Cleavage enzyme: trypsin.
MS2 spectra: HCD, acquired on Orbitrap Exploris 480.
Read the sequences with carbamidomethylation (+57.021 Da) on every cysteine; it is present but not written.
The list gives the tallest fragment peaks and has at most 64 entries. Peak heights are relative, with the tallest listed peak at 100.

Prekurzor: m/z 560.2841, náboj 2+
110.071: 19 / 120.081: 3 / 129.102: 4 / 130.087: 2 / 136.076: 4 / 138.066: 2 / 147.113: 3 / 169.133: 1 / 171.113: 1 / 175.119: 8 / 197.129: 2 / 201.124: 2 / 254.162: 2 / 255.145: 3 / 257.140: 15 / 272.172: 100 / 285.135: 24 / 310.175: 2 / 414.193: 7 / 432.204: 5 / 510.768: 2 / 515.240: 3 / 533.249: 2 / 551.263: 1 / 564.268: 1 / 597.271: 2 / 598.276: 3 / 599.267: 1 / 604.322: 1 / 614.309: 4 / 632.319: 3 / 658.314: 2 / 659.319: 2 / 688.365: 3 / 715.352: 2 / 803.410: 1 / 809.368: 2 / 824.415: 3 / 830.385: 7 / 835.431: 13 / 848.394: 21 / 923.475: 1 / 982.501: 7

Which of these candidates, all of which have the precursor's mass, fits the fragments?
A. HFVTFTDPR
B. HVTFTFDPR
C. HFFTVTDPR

Best fit: C
Matched b and y ions stand at 7 for A, 4 for B and 10 for C.

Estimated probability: 0.99
Interpreted peaks: y1 175.119; y2 272.172; y6 688.365; y7 835.431; y8 982.501; b2 285.135; b3 432.204; b4 533.249; b5 632.319; b7 848.394; y2-H2O 254.162; y2-NH3 255.145; b3-H2O 414.193; b4-H2O 515.240; b5-H2O 614.309; b6-H2O 715.352; b7-H2O 830.385; a2 257.140; a5 604.322; int(TV) 201.124; imm. H 110.071; imm. F 120.081